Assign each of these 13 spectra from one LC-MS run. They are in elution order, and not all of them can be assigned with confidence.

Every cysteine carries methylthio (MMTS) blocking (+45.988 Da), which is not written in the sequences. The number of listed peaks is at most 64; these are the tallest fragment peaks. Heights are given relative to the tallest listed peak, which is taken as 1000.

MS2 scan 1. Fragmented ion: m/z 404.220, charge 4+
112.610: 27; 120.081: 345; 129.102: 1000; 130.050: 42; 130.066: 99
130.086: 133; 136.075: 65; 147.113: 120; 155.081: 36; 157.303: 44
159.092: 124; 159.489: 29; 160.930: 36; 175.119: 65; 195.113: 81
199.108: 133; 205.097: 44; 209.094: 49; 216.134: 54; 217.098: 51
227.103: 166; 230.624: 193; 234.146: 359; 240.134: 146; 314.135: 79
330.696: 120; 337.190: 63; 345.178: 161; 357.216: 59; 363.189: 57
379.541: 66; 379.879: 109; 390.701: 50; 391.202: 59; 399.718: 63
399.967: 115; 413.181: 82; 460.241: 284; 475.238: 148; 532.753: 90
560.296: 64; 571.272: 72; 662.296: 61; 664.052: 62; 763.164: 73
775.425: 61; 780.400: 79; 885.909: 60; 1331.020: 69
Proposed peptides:
#1 EKKPEWVKEPESK (strong)
Monoisotopic mass: 1612.8461 Da | Neutral mass: 1612.851 Da
Peak annotations: 129.102 is y1-H2O+, 130.086 is y1-NH3+, 147.113 is y1+, 159.092 is imm. W, 216.134 is y2-H2O+, 230.624 is y4++, 234.146 is y2+, 240.134 is b2-H2O+, 314.135 is int(PES), 345.178 is y3-H2O+, 357.216 is int(VKE), 363.189 is y3+, 390.701 is b6-H2O++, 391.202 is b6-NH3++, 399.718 is b6++, 399.967 is precursor-NH3++++, 413.181 is int(PEW), 460.241 is y4+, 571.272 is y5-H2O+, 780.400 is b6-H2O+

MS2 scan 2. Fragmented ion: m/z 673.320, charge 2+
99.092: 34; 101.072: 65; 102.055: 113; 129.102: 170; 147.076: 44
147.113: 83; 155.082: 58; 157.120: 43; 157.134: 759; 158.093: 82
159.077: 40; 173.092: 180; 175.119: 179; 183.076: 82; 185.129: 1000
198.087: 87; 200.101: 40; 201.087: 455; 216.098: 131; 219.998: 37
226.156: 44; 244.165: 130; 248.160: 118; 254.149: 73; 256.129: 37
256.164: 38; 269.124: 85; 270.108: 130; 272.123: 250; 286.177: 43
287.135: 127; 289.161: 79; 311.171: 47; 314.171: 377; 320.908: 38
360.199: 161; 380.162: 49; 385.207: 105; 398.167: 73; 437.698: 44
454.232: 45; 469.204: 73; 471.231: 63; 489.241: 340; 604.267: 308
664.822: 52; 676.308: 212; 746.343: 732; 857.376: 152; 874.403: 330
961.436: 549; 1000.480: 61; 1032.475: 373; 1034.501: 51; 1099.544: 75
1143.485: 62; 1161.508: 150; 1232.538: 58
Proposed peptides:
#1 LAEASQAADEANR (very strong)
Monoisotopic mass: 1344.6270 Da | Neutral mass: 1344.625 Da
Peak annotations: 101.072 is imm. Q, 102.055 is imm. E, 157.134 is a2+, 158.093 is y1-NH3+, 159.077 is int(AS), 173.092 is int(AE-CO), 175.119 is y1+, 183.076 is int(AE-H2O), 185.129 is b2+, 198.087 is int(SQ-H2O), 200.101 is int(QA), 201.087 is int(AE), 216.098 is int(SQ), 269.124 is int(ASQ-H2O), 272.123 is int(AEA), 286.177 is a3+, 287.135 is int(ASQ), 289.161 is y2+, 314.171 is b3+, 360.199 is y3+, 385.207 is b4+, 437.698 is y8++, 454.232 is b5-H2O+, 471.231 is y4-H2O+, 489.241 is y4+, 604.267 is y5+, 746.343 is y7+, 857.376 is y8-NH3+, 874.403 is y8+, 961.436 is y9+, 1032.475 is y10+, 1161.508 is y11+, 1232.538 is y12+

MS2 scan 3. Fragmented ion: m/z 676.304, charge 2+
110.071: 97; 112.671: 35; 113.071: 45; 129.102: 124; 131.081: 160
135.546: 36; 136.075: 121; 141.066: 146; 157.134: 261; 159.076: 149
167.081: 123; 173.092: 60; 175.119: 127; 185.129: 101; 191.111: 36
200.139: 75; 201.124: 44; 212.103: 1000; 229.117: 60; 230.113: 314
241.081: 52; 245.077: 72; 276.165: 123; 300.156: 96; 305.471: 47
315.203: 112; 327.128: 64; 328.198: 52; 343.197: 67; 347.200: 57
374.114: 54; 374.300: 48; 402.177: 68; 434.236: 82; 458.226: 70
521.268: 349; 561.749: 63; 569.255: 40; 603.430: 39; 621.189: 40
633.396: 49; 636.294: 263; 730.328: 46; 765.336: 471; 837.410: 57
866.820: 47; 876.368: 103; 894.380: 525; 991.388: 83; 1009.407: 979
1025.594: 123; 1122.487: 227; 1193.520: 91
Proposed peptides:
#1 ASALDEEDSSATR (very strong)
Monoisotopic mass: 1350.5899 Da | Neutral mass: 1350.593 Da
Peak annotations: 131.081 is a2+, 141.066 is b2-H2O+, 157.134 is int(AL-CO), 159.076 is b2+, 173.092 is int(AT), 175.119 is y1+, 185.129 is int(AL), 201.124 is int(LD-CO), 212.103 is b3-H2O+, 229.117 is int(LD), 230.113 is b3+, 245.077 is int(DE), 276.165 is y2+, 300.156 is int(ALD), 315.203 is a4+, 343.197 is b4+, 347.200 is y3+, 434.236 is y4+, 458.226 is b5+, 521.268 is y5+, 561.749 is y10++, 569.255 is b6-H2O+, 636.294 is y6+, 765.336 is y7+, 876.368 is y8-H2O+, 894.380 is y8+, 991.388 is y9-H2O+, 1009.407 is y9+, 1122.487 is y10+, 1193.520 is y11+

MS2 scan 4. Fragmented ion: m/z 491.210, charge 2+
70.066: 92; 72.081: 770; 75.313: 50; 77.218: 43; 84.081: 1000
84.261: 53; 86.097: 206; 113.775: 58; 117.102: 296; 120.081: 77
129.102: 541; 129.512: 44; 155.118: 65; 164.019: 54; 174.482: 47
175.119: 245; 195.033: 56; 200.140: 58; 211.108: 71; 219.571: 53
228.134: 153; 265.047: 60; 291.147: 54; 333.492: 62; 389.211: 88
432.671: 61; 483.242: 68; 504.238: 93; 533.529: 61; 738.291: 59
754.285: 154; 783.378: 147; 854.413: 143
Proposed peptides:
#1 VQCTDVDR (very strong)
Monoisotopic mass: 980.4056 Da | Neutral mass: 980.405 Da
Peak annotations: 72.081 is imm. V, 175.119 is y1+, 200.140 is a2+, 211.108 is b2-NH3+, 228.134 is b2+, 389.211 is y3+, 432.671 is y7-H2O++, 504.238 is y4+, 754.285 is y6+

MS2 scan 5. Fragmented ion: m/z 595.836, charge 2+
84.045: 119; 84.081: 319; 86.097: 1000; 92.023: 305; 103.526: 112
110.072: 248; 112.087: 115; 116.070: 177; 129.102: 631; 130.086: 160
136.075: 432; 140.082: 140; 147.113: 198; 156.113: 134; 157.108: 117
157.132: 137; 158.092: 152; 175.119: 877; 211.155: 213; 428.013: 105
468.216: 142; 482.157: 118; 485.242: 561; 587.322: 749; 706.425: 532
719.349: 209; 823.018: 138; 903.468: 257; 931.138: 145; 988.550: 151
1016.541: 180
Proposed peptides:
#1 RVNDYALAIR (strong)
Monoisotopic mass: 1189.6568 Da | Neutral mass: 1189.657 Da
Peak annotations: 86.097 is imm. L/I, 112.087 is imm. R-NH3, 136.075 is imm. Y, 157.108 is y1-H2O+, 158.092 is y1-NH3+, 175.119 is y1+, 468.216 is b4-NH3+, 485.242 is b4+, 587.322 is precursor-NH3++, 706.425 is y6+, 719.349 is b6+, 903.468 is b8+, 988.550 is a9+, 1016.541 is b9+

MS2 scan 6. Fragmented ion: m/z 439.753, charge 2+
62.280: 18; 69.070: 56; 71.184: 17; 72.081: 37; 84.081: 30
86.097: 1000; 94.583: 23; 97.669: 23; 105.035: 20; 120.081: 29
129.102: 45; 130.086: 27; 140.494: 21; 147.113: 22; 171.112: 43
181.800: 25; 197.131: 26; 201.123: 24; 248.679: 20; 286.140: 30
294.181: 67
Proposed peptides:
#1 IGDISVFK (strong)
Monoisotopic mass: 877.4909 Da | Neutral mass: 877.491 Da
Peak annotations: 72.081 is imm. V, 84.081 is imm. K-NH3, 86.097 is imm. L/I, 120.081 is imm. F, 129.102 is y1-H2O+, 130.086 is y1-NH3+, 147.113 is y1+, 171.112 is b2+, 201.123 is int(IS), 286.140 is b3+, 294.181 is y2+

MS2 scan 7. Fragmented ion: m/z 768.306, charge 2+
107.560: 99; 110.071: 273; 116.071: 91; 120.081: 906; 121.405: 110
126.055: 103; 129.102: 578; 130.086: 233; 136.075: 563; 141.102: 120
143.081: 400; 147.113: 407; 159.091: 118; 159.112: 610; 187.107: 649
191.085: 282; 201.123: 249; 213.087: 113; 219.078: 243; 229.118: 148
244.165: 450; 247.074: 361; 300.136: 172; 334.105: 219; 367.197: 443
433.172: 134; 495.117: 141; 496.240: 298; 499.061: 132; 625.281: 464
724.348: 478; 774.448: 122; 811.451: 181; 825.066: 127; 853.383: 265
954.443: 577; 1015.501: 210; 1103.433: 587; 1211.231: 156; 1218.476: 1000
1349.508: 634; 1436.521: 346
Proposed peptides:
#1 VSMDCTEVEEGYK (very strong)
Monoisotopic mass: 1534.5990 Da | Neutral mass: 1534.597 Da
Peak annotations: 129.102 is y1-H2O+, 130.086 is y1-NH3+, 136.075 is imm. Y, 147.113 is y1+, 159.112 is a2+, 187.107 is b2+, 191.085 is int(SM-CO), 201.123 is int(EV-CO), 219.078 is int(SM), 229.118 is int(EV), 247.074 is int(MD), 300.136 is b3-H2O+, 334.105 is int(SMD), 367.197 is y3+, 433.172 is b4+, 495.117 is int(DCTE), 496.240 is y4+, 625.281 is y5+, 724.348 is y6+, 853.383 is y7+, 954.443 is y8+, 1103.433 is y9+, 1218.476 is y10+, 1349.508 is y11+, 1436.521 is y12+

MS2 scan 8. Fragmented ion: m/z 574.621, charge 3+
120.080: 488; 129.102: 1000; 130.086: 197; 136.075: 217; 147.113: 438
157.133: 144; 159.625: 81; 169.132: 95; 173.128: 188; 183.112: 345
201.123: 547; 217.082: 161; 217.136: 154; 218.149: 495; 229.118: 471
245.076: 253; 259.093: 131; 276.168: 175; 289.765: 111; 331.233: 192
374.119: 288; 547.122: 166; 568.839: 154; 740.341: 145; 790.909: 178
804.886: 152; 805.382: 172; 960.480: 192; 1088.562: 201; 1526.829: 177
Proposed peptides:
#1 LDEEFKEEEELLAK (strong)
Monoisotopic mass: 1720.8407 Da | Neutral mass: 1720.841 Da
Peak annotations: 120.080 is imm. F, 129.102 is y1-H2O+, 130.086 is y1-NH3+, 147.113 is y1+, 201.123 is a2+, 217.082 is int(DE-CO), 218.149 is y2+, 229.118 is b2+, 245.076 is int(DE), 259.093 is int(EE), 276.168 is int(FK), 331.233 is y3+, 374.119 is int(DEE), 804.886 is y13++, 805.382 is y13++ 13C, 960.480 is y8+

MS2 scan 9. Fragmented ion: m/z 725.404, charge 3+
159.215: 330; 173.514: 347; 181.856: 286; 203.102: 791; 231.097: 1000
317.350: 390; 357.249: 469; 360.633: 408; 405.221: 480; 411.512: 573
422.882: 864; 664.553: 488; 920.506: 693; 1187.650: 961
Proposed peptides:
#1 TEITSVVKEPGLAYVETPIK (weak)
Neutral mass: 2173.190 Da
Peak annotations: 203.102 is a2+, 231.097 is b2+, 357.249 is y3+, 920.506 is y8+, 1187.650 is y11+

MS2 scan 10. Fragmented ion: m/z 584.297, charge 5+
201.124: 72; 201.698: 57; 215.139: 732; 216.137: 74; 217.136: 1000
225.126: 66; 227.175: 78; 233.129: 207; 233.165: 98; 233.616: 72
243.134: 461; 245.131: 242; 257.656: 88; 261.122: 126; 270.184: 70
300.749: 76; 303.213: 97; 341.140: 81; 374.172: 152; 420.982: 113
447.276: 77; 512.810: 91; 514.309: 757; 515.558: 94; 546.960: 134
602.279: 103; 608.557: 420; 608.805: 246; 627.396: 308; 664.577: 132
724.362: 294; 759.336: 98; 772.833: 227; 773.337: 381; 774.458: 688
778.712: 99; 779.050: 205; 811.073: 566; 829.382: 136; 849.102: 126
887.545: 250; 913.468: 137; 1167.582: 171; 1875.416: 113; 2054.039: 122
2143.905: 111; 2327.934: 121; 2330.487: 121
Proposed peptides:
#1 MLELPYGSKDEQHFSMHIFLPNKR (strong)
Monoisotopic mass: 2916.4415 Da | Neutral mass: 2916.449 Da
Peak annotations: 215.139 is int(LE-CO), 217.136 is a2+, 233.129 is int(PY-CO), 243.134 is int(LE), 245.131 is b2+, 257.656 is y4++, 261.122 is int(PY), 303.213 is y2+, 374.172 is b3+, 512.810 is y8++, 514.309 is y4+, 627.396 is y5+, 724.362 is y18+++, 774.458 is y6+, 778.712 is y19+++, 779.050 is y19+++ 13C, 811.073 is y20+++, 829.382 is b14-H2O++, 887.545 is y7+, 1167.582 is y19++

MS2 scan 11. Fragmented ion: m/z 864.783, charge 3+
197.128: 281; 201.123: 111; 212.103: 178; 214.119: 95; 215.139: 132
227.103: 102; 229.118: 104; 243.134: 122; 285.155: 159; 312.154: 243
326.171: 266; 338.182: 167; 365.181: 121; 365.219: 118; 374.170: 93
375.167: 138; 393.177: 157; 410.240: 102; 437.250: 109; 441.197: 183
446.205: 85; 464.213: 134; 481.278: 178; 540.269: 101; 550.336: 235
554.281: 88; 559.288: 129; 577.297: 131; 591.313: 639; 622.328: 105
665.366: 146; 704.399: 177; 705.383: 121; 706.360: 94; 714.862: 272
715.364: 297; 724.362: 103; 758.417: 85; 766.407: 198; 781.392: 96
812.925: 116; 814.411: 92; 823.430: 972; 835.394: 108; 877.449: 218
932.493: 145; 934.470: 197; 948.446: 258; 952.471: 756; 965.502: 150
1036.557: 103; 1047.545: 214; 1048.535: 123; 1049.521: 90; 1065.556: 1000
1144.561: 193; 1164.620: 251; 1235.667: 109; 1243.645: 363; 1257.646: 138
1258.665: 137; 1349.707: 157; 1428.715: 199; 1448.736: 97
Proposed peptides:
#1 ASAYALQDQPVVNAVIEGTDIVYR (very strong)
Monoisotopic mass: 2591.3231 Da | Neutral mass: 2591.327 Da
Peak annotations: 197.128 is int(PV), 201.123 is int(DI-CO), 212.103 is b3-H2O+, 214.119 is int(VN), 215.139 is int(IE-CO), 229.118 is int(DI), 243.134 is int(IE), 285.155 is int(VNA), 338.182 is y2+, 365.181 is a4+, 375.167 is b4-H2O+, 393.177 is b4+, 410.240 is int(PVVN), 437.250 is y3+, 446.205 is b5-H2O+, 464.213 is b5+, 481.278 is int(PVVNA), 550.336 is y4+, 559.288 is b6-H2O+, 577.297 is b6+, 665.366 is y5+, 766.407 is y6+, 823.430 is y7+, 934.470 is y8-H2O+, 948.446 is b9+, 952.471 is y8+, 1047.545 is y9-H2O+, 1048.535 is y9-NH3+, 1065.556 is y9+, 1144.561 is b11+, 1164.620 is y10+, 1235.667 is y11+, 1243.645 is b12+, 1349.707 is y12+, 1428.715 is b14+

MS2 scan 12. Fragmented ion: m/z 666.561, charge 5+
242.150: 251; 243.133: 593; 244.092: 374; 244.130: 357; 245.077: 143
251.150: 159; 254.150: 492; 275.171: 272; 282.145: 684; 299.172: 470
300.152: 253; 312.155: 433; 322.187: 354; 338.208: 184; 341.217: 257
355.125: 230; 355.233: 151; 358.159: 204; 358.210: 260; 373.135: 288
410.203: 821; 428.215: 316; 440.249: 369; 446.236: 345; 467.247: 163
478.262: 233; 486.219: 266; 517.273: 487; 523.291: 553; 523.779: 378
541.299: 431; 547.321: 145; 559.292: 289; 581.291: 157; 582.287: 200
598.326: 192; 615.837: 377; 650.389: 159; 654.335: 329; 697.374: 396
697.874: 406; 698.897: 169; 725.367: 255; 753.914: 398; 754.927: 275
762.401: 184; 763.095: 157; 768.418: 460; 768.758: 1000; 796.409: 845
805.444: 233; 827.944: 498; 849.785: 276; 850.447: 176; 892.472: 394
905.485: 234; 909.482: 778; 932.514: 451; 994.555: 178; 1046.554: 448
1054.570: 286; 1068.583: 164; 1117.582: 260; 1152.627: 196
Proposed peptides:
#1 EAVQLIEDQPVDKPLFLYLAHLAAHAGNAGK (very strong)
Monoisotopic mass: 3327.7616 Da | Neutral mass: 3327.769 Da
Peak annotations: 242.150 is int(QL), 243.133 is int(IE), 244.092 is int(DQ), 244.130 is int(DK), 245.077 is int(ED), 251.150 is int(HL), 275.171 is y3+, 282.145 is b3-H2O+, 299.172 is int(AVQ), 300.152 is b3+, 312.155 is int(PVD), 322.187 is int(LAH), 341.217 is int(VQL), 355.125 is int(EDQ-H2O), 355.233 is int(QLI), 358.159 is int(IED), 358.210 is int(PLF), 373.135 is int(EDQ), 410.203 is b4-H2O+, 428.215 is b4+, 440.249 is int(PVDK), 446.236 is y5+, 486.219 is int(IEDQ), 517.273 is y6+, 523.291 is b5-H2O+, 523.779 is y11++, 541.299 is b5+, 559.292 is y12++, 615.837 is y13++, 650.389 is int(PVDKPL), 654.335 is y7+, 697.374 is y14++, 697.874 is y14++ 13C, 725.367 is y8+, 753.914 is y15++, 768.418 is y22+++, 768.758 is y22+++ 13C, 796.409 is y9+, 892.472 is b24+++, 909.482 is y10+, 932.514 is y18++, 1046.554 is y11+, 1117.582 is y12+

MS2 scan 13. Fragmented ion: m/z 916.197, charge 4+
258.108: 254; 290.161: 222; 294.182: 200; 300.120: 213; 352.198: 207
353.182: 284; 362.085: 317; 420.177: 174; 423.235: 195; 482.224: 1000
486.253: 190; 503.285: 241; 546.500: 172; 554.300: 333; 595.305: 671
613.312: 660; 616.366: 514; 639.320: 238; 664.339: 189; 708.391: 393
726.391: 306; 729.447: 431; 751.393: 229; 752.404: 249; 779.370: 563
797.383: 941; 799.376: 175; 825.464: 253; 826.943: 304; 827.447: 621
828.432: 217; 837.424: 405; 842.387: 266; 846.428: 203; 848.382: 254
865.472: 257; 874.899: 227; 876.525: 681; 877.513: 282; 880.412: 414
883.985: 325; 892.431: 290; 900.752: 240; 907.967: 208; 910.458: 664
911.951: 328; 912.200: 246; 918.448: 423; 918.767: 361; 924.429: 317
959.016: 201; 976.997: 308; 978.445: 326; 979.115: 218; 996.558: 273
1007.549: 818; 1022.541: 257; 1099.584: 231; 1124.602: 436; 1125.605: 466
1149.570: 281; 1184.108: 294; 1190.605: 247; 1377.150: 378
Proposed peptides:
#1 HTIAGTTDLPCDVTHHPKPTEDEIMFILQEVK (strong)
Monoisotopic mass: 3660.7626 Da | Neutral mass: 3660.759 Da
Peak annotations: 352.198 is b3+, 362.085 is int(PCD), 423.235 is b4+, 486.253 is y4-NH3+, 503.285 is y4+, 616.366 is y5+, 664.339 is b7-H2O+, 729.447 is y6+, 779.370 is b8-H2O+, 797.383 is b8+, 837.424 is y14-H2O++, 846.428 is y14++, 876.525 is y7+, 910.458 is b9+, 911.951 is precursor-NH3++++, 912.200 is precursor-NH3++++ 13C, 959.016 is y16++, 978.445 is b26+++, 1007.549 is y8+

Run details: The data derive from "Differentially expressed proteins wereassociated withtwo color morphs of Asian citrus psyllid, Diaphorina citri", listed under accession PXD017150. The sample is from Diaphorina citri. Digestion enzyme: trypsin. Run on Q Exactive.